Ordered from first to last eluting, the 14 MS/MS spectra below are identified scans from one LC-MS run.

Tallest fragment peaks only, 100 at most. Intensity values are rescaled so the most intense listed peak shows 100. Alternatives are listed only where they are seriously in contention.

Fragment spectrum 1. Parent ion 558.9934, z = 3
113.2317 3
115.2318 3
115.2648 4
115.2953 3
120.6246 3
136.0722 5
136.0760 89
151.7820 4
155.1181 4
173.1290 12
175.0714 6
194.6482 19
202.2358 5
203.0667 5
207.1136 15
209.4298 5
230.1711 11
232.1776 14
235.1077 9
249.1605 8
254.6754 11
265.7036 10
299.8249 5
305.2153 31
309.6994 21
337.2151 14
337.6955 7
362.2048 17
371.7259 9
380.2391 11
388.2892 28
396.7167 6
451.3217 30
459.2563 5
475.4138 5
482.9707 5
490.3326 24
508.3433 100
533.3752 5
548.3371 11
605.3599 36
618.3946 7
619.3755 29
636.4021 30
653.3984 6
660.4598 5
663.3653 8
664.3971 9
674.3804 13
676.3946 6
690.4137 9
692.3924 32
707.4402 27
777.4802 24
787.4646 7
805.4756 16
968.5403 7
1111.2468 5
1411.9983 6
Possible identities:
1. GK[+304.2071]DSLYAQGK[+304.2071]: 0.99
Calculated mass: 1673.9598 Da | Precursor error: -0.8 ppm | Share of listed intensity explained: 67% | Order not fixed by the main ion series: G1-K2
Peaks accounted for: 136.0760: Imm-Y, 175.0714: internal DS-CO, 203.0667: internal DS, 207.1136: internal YA-CO, 235.1077: internal YA, 254.6754: y2²⁺, 305.2153: cleaved tag, 337.6955: b4-H2O²⁺, 451.3217: y1, 490.3326: b2, 508.3433: y2, 548.3371: internal K[+304.2071]D, 605.3599: b3, 618.3946: y3-H2O, 619.3755: y3-NH3, 636.4021: y3, 664.3971: a4, 674.3804: b4-H2O, 690.4137: y4-NH3, 692.3924: b4, 707.4402: y4, 777.4802: a5, 787.4646: b5-H2O, 805.4756: b5, 968.5403: b6

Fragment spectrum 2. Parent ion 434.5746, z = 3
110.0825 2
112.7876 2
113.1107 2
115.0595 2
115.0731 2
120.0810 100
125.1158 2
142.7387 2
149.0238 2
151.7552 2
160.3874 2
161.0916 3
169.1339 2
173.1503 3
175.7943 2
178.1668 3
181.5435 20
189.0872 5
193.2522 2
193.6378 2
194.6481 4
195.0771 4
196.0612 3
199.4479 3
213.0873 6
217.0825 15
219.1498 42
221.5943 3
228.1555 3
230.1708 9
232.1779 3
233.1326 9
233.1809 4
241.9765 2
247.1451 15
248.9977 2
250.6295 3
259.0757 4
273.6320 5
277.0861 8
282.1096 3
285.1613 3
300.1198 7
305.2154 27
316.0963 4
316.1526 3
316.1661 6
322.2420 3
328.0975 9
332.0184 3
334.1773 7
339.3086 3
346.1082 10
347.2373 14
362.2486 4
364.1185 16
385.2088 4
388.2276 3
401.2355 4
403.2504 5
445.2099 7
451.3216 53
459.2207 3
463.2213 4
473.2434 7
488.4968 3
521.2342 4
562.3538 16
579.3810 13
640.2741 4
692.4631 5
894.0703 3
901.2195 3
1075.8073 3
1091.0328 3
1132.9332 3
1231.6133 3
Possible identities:
1. FVSEM[+15.9949]LQK[+304.2071]: 0.99
Calculated mass: 1300.7022 Da | Precursor error: -0.1 ppm | Share of listed intensity explained: 61% | Order not fixed by the main ion series: F1-V2
Peaks accounted for: 120.0810: Imm-F, 189.0872: internal SE-CO, 217.0825: internal SE, 219.1498: a2, 247.1451: b2, 259.0757: internal EM[+15.9949]-H2O, 277.0861: internal EM[+15.9949], 305.2154: cleaved tag, 316.1526: internal VSE, 316.1661: b3-H2O, 334.1773: b3, 346.1082: internal SEM[+15.9949]-H2O, 364.1185: internal SEM[+15.9949], 445.2099: b4-H2O, 451.3216: y1, 463.2213: b4, 562.3538: y2-NH3, 579.3810: y2, 692.4631: y3

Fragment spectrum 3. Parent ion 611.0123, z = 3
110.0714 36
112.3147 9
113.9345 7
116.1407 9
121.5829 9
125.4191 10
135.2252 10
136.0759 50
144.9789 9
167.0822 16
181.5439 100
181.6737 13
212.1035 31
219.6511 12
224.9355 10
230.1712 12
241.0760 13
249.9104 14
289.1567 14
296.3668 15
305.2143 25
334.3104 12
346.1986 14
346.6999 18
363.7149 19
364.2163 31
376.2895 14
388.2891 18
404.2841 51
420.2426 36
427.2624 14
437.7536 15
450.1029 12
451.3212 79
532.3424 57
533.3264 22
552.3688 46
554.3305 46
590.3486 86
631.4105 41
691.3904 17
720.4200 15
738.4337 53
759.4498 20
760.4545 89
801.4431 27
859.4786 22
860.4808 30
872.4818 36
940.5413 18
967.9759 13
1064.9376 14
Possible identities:
1. [+304.2071]-DLGPNAVPAHCK[+304.2071] as its M+1 isotope: 0.99
Calculated mass: 1829.0115 Da | Share of listed intensity explained: 35% | Protein match: MKIAA1400 protein (Pcdh10, Q80TE2) | Order not fixed by the main ion series: P4-N5, P8-A9
Peaks accounted for: 110.0714: Imm-H, 305.2143: cleaved tag, 346.1986: y3²⁺, 346.6999: y3²⁺ isotope, 420.2426: b1, 451.3212: y1, 533.3264: b2, 554.3305: y2, 590.3486: b3, 691.3904: y3, 801.4431: b5, 859.4786: y5, 860.4808: y5 isotope, 872.4818: b6

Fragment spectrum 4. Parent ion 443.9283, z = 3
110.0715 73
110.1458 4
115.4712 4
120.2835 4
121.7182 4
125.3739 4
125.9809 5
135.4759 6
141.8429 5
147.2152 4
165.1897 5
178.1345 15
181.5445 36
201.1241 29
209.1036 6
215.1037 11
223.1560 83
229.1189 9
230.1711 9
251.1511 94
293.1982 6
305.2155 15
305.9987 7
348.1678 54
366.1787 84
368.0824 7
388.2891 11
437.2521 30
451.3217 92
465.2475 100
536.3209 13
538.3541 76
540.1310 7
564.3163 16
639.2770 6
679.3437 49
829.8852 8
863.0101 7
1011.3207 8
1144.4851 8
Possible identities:
1. HLDVVDLSK[+304.2071]: 0.99
Calculated mass: 1328.7625 Da | Precursor error: +0.5 ppm | Share of listed intensity explained: 82% | Protein match: Leucine-rich repeat-containing protein 57 (Lrrc57, Q9D1G5) | Order not fixed by the main ion series: H1-L2
Peaks accounted for: 110.0715: Imm-H, 201.1241: internal LS, 215.1037: internal DV, 223.1560: a2, 229.1189: internal LD, 251.1511: b2, 305.2155: cleaved tag, 348.1678: b3-H2O, 366.1787: b3, 437.2521: a4, 451.3217: y1, 465.2475: b4, 536.3209: a5, 538.3541: y2, 564.3163: b5, 679.3437: b6

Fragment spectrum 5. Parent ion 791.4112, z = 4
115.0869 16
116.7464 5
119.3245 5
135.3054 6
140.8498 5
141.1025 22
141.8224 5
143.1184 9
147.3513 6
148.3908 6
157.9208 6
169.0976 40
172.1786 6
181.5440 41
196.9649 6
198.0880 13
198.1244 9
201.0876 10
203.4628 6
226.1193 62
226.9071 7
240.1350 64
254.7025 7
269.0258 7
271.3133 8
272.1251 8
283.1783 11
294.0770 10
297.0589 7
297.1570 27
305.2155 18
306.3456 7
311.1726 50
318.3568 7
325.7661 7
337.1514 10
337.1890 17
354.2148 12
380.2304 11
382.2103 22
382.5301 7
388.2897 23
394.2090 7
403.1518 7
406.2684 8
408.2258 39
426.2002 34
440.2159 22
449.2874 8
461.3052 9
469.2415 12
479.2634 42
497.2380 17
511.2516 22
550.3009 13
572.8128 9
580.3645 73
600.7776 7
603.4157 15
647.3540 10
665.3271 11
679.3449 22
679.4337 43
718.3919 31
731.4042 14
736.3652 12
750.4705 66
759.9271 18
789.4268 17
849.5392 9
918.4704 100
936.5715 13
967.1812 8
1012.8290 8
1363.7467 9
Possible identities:
1. APAPAAPAAAEPQAEAPAAAASSEQSVAVK[+304.2071]E: 0.90
Calculated mass: 3161.6165 Da | Precursor error: -0.3 ppm | Share of listed intensity explained: 66% | Protein match: Brain acid soluble protein 1 (Basp1, Q91XV3) | Order not fixed by the main ion series: A1-P2, P7-A8, P12-Q25, K30-E31
Peaks accounted for: 141.1025: a2, 169.0976: b2, 198.1244: internal PQ-CO, 201.0876: internal AE, 226.1193: internal PQ, 240.1350: b3, 272.1251: internal AAE, 297.1570: internal PQA, 305.2155: cleaved tag, 311.1726: internal APAA, 337.1890: b4, 380.2304: a5, 382.2103: internal PAAAA, 408.2258: b5, 426.2002: internal AEPQ, 440.2159: internal PAAAE, 469.2415: internal PAAAAS, 479.2634: b6, 497.2380: internal PQAEA, 580.3645: y2, 603.4157: internal AVK[+304.2071], 647.3540: b8, 679.4337: y3, 718.3919: b9, 750.4705: y4, 789.4268: b10, 849.5392: y5, 918.4704: b11, 936.5715: y6

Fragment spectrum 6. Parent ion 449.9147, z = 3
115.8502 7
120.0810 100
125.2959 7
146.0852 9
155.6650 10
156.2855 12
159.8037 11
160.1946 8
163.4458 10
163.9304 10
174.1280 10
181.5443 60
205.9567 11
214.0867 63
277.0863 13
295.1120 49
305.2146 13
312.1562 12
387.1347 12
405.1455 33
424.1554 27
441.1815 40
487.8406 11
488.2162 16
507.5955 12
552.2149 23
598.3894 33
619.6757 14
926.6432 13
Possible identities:
1. FM[+15.9949]EQVVFK[+304.2071]: 0.98
Calculated mass: 1346.7229 Da | Precursor error: -0.5 ppm | Share of listed intensity explained: 47% | Protein match: Actin-related protein 3B (Actr3b, Q641P0) | Order not fixed by the main ion series: F1-M2, F7-K8
Peaks accounted for: 120.0810: Imm-F, 295.1120: b2, 305.2146: cleaved tag, 387.1347: internal M[+15.9949]EQ-H2O, 405.1455: internal M[+15.9949]EQ, 424.1554: b3, 488.2162: b4-CH4SO, 552.2149: b4, 598.3894: y2

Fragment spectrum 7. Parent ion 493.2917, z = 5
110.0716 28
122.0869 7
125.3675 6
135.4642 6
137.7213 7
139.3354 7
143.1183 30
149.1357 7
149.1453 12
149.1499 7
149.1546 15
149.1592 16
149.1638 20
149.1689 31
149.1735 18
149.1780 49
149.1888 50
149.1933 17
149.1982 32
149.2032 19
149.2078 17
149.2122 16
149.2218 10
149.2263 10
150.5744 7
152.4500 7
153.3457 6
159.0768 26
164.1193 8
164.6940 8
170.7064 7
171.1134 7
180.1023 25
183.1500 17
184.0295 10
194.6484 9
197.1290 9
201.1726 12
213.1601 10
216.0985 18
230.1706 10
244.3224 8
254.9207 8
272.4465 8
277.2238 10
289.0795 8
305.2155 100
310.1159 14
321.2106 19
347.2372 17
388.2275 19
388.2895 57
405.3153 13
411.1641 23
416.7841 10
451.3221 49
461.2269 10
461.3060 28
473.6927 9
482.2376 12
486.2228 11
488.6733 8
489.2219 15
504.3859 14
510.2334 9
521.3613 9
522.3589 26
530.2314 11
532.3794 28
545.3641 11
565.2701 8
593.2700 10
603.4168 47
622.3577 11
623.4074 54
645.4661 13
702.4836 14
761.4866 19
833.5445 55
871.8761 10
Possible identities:
1. SAGIK[+304.2071]VIM[+15.9949]VTGDHPITAK[+304.2071]: 0.90
Calculated mass: 2461.4224 Da | Precursor error: -0.1 ppm | Share of listed intensity explained: 27% | Order not fixed by the main ion series: S1-A2, I4-K5, V6-V9, T10-H13, P14-I15
Peaks accounted for: 110.0716: Imm-H, 159.0768: b2, 216.0985: b3, 305.2155: cleaved tag, 451.3221: y1, 522.3589: y2, 622.3577: y9²⁺, 623.4074: y3, 761.4866: b5, 833.5445: y5

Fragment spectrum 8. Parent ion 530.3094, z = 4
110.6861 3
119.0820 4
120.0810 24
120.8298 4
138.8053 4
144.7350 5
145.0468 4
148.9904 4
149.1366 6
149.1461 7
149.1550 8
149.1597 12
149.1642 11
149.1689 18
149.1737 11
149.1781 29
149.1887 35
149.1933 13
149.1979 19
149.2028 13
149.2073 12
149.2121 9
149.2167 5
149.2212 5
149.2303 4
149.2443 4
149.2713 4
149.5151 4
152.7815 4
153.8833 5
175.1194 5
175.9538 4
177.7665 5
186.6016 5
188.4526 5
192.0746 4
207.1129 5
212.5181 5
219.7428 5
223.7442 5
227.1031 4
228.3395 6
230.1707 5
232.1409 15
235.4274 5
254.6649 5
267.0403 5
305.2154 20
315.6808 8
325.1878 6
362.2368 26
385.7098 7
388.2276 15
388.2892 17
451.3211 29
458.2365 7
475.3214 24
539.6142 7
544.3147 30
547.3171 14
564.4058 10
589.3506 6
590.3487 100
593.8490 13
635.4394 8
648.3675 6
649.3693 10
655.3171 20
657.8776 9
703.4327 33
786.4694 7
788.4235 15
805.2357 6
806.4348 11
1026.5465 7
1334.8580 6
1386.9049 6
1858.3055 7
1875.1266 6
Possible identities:
1. [+304.2071]-GIDLTQVK[+304.2071]GT[-18.0106]GPEGR: 0.85
Calculated mass: 2117.2090 Da | Precursor error: -0.2 ppm | Share of listed intensity explained: 36% | Protein match: Dihydrolipoyllysine-residue acetyltransferase component of pyruvate dehydrogenase complex, mitochondrial (Dlat, Q8BMF4) | Order not fixed by the main ion series: G9-G11, P12-E13
Peaks accounted for: 175.1194: y1, 232.1409: y2, 305.2154: cleaved tag, 362.2368: b1, 458.2365: y4, 475.3214: b2, 544.3147: y8²⁺, 590.3487: b3, 593.8490: y9²⁺, 649.3693: y10-NH3²⁺, 655.3171: y7, 657.8776: y10²⁺, 703.4327: b4, 786.4694: b5-H2O

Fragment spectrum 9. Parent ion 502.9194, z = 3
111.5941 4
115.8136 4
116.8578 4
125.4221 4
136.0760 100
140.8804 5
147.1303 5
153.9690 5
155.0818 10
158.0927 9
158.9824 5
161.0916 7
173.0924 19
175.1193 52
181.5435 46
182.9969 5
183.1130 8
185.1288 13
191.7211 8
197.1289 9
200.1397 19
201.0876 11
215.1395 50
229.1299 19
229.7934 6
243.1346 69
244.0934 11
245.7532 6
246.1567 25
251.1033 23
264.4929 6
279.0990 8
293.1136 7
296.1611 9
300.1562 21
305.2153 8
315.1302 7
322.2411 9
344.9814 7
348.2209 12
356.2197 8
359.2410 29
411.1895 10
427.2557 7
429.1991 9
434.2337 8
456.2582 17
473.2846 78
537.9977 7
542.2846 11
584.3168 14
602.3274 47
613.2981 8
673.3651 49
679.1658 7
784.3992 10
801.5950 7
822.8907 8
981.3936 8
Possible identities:
1. LELADYEAENLAR: 0.99
Calculated mass: 1505.7362 Da | Precursor error: +0.1 ppm | Share of listed intensity explained: 72% | Protein match: Regulator of G-protein signaling 6 (Rgs6, Q9Z2H2) | Order not fixed by the main ion series: L1-E2, Y6-E7
Peaks accounted for: 136.0760: Imm-Y, 158.0927: y1-NH3, 173.0924: internal EA-CO, 175.1193: y1, 185.1288: internal LA, 201.0876: internal EA, 215.1395: a2, 229.1299: y2-NH3, 243.1346: b2, 244.0934: internal EN, 246.1567: y2, 251.1033: internal DY-CO, 279.0990: internal DY, 293.1136: internal YE, 300.1562: internal LAD, 315.1302: internal AEN, 356.2197: b3, 359.2410: y3, 427.2557: b4, 429.1991: internal ELAD, 456.2582: y4-NH3, 473.2846: y4, 542.2846: b5, 584.3168: y5-H2O, 602.3274: y5, 673.3651: y6, 784.3992: y7-H2O

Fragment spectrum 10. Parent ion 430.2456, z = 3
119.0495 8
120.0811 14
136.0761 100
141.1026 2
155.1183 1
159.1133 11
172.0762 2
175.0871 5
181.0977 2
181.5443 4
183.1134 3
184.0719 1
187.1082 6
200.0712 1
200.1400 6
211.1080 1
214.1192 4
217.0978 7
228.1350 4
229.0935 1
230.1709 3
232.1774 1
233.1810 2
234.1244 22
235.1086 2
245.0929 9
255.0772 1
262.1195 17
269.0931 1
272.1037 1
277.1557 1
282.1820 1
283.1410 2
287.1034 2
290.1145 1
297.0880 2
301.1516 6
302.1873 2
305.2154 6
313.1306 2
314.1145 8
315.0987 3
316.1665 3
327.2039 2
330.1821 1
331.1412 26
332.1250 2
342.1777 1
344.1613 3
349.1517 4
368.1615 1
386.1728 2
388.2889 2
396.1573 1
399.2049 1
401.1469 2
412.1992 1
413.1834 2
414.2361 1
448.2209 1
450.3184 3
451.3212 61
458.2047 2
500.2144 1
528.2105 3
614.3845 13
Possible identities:
1. NFSVNLYK[+304.2071]: 0.98
Calculated mass: 1287.7148 Da | Precursor error: +0.1 ppm | Share of listed intensity explained: 78% | Protein match: Sorting and assembly machinery component 50 homolog (Samm50, Q8BGH2) | Order not fixed by the main ion series: N1-F2, N5-L6
Peaks accounted for: 120.0811: Imm-F, 136.0761: Imm-Y, 159.1133: internal SV-CO, 187.1082: internal SV, 200.1400: internal NL-CO, 214.1192: internal VN, 217.0978: internal FS-H2O, 228.1350: internal NL, 234.1244: a2, 235.1086: internal FS, 245.0929: b2-NH3, 262.1195: b2, 277.1557: internal LY, 283.1410: internal SVN-H2O, 301.1516: internal SVN, 305.2154: cleaved tag, 327.2039: internal VNL, 331.1412: b3-H2O, 332.1250: b3-NH3, 349.1517: b3, 414.2361: internal SVNL, 448.2209: b4, 451.3212: y1, 614.3845: y2

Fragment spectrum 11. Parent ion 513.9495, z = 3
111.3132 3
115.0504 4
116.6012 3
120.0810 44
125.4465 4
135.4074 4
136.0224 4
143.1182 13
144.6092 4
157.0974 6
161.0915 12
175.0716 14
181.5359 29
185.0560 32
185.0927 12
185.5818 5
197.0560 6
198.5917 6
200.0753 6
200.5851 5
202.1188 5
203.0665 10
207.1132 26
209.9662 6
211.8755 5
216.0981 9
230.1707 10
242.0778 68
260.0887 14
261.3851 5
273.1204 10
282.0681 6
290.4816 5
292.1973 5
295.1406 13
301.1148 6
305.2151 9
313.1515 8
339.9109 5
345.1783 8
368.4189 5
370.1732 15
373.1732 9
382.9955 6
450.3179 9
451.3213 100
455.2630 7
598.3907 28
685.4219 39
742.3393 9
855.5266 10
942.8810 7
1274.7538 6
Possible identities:
1. DSGLPSQGLSFK[+304.2071]: 0.99
Calculated mass: 1538.8265 Da | Precursor error: +0.1 ppm | Share of listed intensity explained: 67% | Protein match: Disks large homolog 2 (Dlg2, Q91XM9) | Order not fixed by the main ion series: D1-S2, P5-Q7
Peaks accounted for: 120.0810: Imm-F, 157.0974: internal PS-CO, 175.0716: a2, 185.0560: b2-H2O, 185.0927: internal PS, 203.0665: b2, 216.0981: internal SQ, 242.0778: b3-H2O, 260.0887: b3, 273.1204: internal SQG, 295.1406: internal PSQ-H2O, 305.2151: cleaved tag, 313.1515: internal PSQ, 345.1783: a4, 370.1732: internal PSQG, 373.1732: b4, 451.3213: y1, 598.3907: y2, 685.4219: y3, 742.3393: b8, 855.5266: y5

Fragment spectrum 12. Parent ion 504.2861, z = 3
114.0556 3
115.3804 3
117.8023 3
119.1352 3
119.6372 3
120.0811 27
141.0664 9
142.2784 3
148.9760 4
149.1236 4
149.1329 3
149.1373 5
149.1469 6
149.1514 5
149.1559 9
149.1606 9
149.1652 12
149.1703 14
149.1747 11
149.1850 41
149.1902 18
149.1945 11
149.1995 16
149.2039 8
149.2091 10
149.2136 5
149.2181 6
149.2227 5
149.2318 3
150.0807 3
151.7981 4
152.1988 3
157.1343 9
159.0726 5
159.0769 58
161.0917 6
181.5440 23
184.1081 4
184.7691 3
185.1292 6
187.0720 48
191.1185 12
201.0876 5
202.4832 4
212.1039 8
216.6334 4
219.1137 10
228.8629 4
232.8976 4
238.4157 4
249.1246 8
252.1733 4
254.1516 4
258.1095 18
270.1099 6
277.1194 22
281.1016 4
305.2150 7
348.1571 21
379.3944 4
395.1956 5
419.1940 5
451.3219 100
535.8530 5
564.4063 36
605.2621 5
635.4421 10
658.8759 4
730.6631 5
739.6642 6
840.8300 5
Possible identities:
1. DAAFEALGTALK[+304.2071]: 0.99
Calculated mass: 1509.8363 Da | Precursor error: +0.1 ppm | Share of listed intensity explained: 43% | Protein match: Cytoskeleton-associated protein 5 (Ckap5, A2AGT5) | Order not fixed by the main ion series: D1-A2, F4-A6, L7-T9
Peaks accounted for: 120.0811: Imm-F, 159.0769: a2, 187.0720: b2, 258.1095: b3, 305.2150: cleaved tag, 348.1571: internal AFE, 419.1940: internal AAFE, 451.3219: y1, 564.4063: y2, 605.2621: b6, 635.4421: y3

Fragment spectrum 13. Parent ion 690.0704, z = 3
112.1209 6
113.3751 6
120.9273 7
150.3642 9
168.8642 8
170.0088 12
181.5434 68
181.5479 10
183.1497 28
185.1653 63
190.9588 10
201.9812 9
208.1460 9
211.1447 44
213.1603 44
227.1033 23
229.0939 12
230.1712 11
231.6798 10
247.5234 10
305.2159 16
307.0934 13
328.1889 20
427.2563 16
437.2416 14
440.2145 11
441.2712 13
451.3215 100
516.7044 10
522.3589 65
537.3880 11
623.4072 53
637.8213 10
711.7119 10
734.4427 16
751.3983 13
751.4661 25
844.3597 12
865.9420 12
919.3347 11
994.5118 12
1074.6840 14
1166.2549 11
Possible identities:
1. VLVDINNPEPLIQTAK[+304.2071]: 0.90
Calculated mass: 2067.1900 Da | Precursor error: -0.3 ppm | Share of listed intensity explained: 65% | Protein match: T-complex protein 1 subunit epsilon (Cct5, P80316) | Order not fixed by the main ion series: V1-L2, V3-D4, I5-E9, P10-I12
Peaks accounted for: 183.1497: internal PL-CO, 185.1653: a2, 211.1447: internal PL, 213.1603: b2, 227.1033: internal PE, 229.0939: internal NN, 305.2159: cleaved tag, 328.1889: internal LVD, 427.2563: b4, 437.2416: internal PEPL, 441.2712: internal LVDI, 451.3215: y1, 522.3589: y2, 623.4072: y3, 734.4427: y4-NH3, 751.3983: b7-NH3, 751.4661: y4, 1074.6840: y7

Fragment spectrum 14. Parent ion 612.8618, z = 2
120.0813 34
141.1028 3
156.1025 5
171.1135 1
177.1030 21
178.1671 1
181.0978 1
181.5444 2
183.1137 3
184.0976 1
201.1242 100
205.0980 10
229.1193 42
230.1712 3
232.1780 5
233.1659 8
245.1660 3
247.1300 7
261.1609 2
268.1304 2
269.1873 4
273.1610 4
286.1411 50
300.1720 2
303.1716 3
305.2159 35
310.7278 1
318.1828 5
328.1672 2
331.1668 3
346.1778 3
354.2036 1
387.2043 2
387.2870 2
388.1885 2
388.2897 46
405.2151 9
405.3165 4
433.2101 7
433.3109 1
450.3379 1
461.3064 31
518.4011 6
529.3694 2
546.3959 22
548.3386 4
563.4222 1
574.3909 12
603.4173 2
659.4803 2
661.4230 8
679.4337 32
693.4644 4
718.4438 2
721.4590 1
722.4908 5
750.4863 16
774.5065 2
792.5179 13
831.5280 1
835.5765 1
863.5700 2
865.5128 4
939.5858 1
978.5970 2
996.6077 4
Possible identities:
1. DIGFIK[+304.2071]LD: 0.95
Calculated mass: 1223.7086 Da | Precursor error: +0.3 ppm | Share of listed intensity explained: 71% | Protein match: Small ribosomal subunit protein uS14 (Rps29, P62274) | Order not fixed by the main ion series: D1-I2, L7-D8
Peaks accounted for: 120.0813: Imm-F, 171.1135: internal IG, 177.1030: internal GF-CO, 201.1242: a2, 205.0980: internal GF, 229.1193: b2, 233.1659: internal FI-CO, 247.1300: y2, 261.1609: internal FI, 268.1304: b3-H2O, 286.1411: b3, 305.2159: cleaved tag, 318.1828: internal IGF, 405.2151: a4, 433.2101: b4, 518.4011: internal IK[+304.2071]-CO, 546.3959: internal IK[+304.2071], 659.4803: internal IK[+304.2071]L, 661.4230: y3-H2O, 679.4337: y3, 693.4644: internal FIK[+304.2071], 750.4863: internal GFIK[+304.2071], 774.5065: y4-H2O, 792.5179: y4, 939.5858: y5, 978.5970: b6, 996.6077: y6

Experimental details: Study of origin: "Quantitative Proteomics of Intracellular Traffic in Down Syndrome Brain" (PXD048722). The origin of the sample is Mus musculus. The study asks whether chronic fluoxetine treatment in young adulthood changes the synaptic proteome of the cerebral cortex in the Ts65Dn Down syndrome mouse model compared with euploid littermates. Male trisomic and euploid mice received fluoxetine or water from 28 to 88 days of age (4 per group), and synaptic fractions were compared by multiplexed quantitative proteomics. Sample details: strain: Ts65Dn x B6C3F1 offspring; material: cerebral cortex synaptic fraction; extract: Triton-insoluble synaptic fraction. Digestion protease: trypsin. Run on Orbitrap Fusion.